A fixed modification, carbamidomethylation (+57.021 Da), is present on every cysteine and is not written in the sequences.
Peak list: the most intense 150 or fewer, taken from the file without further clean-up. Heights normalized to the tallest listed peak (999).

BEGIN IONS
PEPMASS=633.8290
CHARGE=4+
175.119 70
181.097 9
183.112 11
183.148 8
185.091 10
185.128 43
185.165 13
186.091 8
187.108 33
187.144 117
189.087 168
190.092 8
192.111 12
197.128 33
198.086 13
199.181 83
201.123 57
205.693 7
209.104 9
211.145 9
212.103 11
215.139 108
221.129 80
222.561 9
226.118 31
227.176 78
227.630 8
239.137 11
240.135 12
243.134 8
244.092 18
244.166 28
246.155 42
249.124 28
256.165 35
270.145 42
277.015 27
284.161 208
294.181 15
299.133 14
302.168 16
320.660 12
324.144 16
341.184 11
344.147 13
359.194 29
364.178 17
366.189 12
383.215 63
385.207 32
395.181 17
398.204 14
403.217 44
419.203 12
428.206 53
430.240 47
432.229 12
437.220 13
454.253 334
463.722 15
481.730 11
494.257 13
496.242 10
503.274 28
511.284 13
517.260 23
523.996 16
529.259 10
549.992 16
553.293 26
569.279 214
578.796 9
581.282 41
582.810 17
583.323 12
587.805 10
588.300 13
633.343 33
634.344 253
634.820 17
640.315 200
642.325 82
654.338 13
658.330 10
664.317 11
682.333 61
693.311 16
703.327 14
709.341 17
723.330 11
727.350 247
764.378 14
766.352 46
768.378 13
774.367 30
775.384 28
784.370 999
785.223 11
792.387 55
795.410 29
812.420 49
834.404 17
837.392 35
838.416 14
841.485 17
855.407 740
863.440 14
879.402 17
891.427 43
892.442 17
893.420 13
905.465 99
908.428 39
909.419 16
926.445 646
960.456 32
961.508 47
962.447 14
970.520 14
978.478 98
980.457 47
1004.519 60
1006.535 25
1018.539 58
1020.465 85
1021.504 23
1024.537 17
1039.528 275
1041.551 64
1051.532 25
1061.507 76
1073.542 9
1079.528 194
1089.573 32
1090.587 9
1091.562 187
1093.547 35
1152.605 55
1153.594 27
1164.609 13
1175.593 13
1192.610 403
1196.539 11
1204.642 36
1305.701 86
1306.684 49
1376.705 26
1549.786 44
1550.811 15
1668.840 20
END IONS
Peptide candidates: {"STITSVAWHPNSVLLAAGSADAHAR": 0.99}
Modifications: none | Precursor mass error: -0.5 ppm | Share of listed intensity explained: 61% | Bond coverage: 15 of 24 | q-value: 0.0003 | From protein: Actin-related protein 2/3 complex subunit (BJF96_g8491, A0A2J8CNY7) | Location: 145-169 | Species: Verticillium dahliae | Order taken from the database: S1-T2, S5-V13
Identified fragments:
* 784.370 = y8
* 855.407 = y9
* 926.445 = y10
* 454.253 = y4
* 1039.528 = y11
* 727.350 = y7
* 569.279 = y5
* 284.161 = b3-H2O
* 640.315 = y6
* 189.087 = b2
* 187.144 = TI-CO internal
* 215.139 = TI internal
* 199.181 = LL-CO internal
* 227.176 = LL internal
* 175.119 = y1
* 383.215 = y3
* 682.333 = b13-NH3^2
* 1152.605 = y12
* 428.206 = y9^2
* 766.352 = y8-H2O
* 403.217 = b4
* 185.128 = LA internal
* 246.155 = y2
* 908.428 = y10-H2O
* 837.392 = y9-H2O
* 256.165 = LAA internal
* 187.108 = SV internal
* 197.128 = TI-H2O internal
* 385.207 = b4-H2O
* 359.194 = TSVA internal
* 795.410 = b15-NH3^2
* 1021.504 = y11-H2O
* 1668.840 = y17-H2O
* 709.341 = y7-H2O
* 395.181 = AWH internal
* 364.178 = y7^2
* 909.419 = y10-NH3
* 324.144 = WH internal
* 302.168 = b3
* 463.722 = y10^2
* 398.204 = PNSV internal
* 299.133 = PNS internal
* 511.284 = PNSVL internal
* 437.220 = y4-NH3
* 192.111 = y3^2
* 320.660 = y6^2
* 366.189 = y3-NH3
* 419.203 = y9-H2O^2
* 212.103 = PN internal
* 209.104 = AH internal
* 190.092 = b2 M+1
* 227.630 = y4^2

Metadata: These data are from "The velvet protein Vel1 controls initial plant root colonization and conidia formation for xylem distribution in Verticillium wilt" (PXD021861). The origin of the sample is Verticillium dahliae JR2. Recorded for this sample: strain: JR2; material: mycelium; medium: potato dextrose medium; time: 72 h growth; extract: GFP-Trap affinity pull-down. enzyme=trypsin. Mass spectrometer used: Q Exactive HF. The peak lists were processed by MaxQuant, which moves fragments of known charge to their 1+ m/z.